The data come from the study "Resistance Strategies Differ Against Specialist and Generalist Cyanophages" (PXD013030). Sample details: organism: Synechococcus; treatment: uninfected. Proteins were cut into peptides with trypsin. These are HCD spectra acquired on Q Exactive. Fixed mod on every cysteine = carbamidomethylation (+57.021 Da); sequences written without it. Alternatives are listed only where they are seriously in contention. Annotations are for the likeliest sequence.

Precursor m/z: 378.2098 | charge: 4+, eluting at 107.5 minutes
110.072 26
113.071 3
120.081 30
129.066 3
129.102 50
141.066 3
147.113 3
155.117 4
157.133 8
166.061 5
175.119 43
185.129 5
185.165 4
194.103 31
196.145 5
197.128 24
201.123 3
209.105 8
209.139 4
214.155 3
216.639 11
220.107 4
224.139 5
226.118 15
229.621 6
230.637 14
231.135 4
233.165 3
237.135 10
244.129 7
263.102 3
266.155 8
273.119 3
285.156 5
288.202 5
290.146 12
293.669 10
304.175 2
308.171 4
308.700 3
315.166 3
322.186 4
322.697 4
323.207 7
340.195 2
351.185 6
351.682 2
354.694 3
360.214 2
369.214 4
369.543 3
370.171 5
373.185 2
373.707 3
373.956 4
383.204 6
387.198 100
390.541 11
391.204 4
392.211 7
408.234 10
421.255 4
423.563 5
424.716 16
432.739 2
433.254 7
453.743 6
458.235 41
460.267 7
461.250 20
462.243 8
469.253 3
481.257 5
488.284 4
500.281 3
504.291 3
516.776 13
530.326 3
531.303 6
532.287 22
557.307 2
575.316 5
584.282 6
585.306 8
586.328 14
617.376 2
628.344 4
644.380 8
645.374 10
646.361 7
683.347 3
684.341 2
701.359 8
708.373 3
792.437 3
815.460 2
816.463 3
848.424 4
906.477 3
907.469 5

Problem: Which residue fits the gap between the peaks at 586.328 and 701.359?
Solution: The interval measures 115.031 and matches aspartate (D), residue mass 115.027.

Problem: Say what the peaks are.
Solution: 175.119 is y1 +R | 290.146 is y2 +D | 387.198 is y3 +P | 194.103 is y3^2+ | 458.235 is y4 +A | 229.621 is y4^2+ | 586.328 is y5 +K | 293.669 is y5^2+ | 701.359 is y6 +D | 351.185 is y6^2+ | 848.424 is y7 +F | 424.716 is y7^2+ | 481.257 is y8^2+ +L | 516.776 is y9^2+ +A | 585.306 is y10^2+ +H | 390.541 is y10^3+ | 423.563 is y11^3+ +V | 273.119 is y2-NH3 | 370.171 is y3-NH3 | 285.156 is y5-NH3^2+ | 683.347 is y6-H2O | 224.139 is b2-H2O | 323.207 is b3-H2O | 460.267 is b4-H2O | 230.637 is b4-H2O^2+ | 531.303 is b5-H2O | 532.287 is b5-NH3 | 266.155 is b5-H2O^2+ | 645.374 is b6-NH3 | 322.697 is b6-H2O^2+ | 792.437 is b7-NH3 | 906.477 is b8-H2O | 907.469 is b8-NH3 | 453.743 is b8-H2O^2+ | 214.155 is a2 | 373.707 is prec-H2O^4+ | 373.956 is prec-NH3^4+ | 157.133 is internal AL-CO | 185.129 is internal AL | 209.105 is internal HA | 209.139 is internal VH-CO | 237.135 is internal VH | 244.129 is internal DK | 263.102 is internal FD | 308.171 is internal VHA | 315.166 is internal DKA | 322.186 is internal HAL | 421.255 is internal LVHA | 469.253 is internal HALF | 110.072 is immonium H | 120.081 is immonium F

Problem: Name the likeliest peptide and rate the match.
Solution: QLVHALFDKAPDR (firm, 99%)

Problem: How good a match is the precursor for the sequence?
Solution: A theoretical m/z of 378.2098 puts the error at +0.1 ppm.

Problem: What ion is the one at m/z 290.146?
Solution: You are looking at y2 at m/z 290.146, which corresponds to the last 2 residues (DR), charge 1+.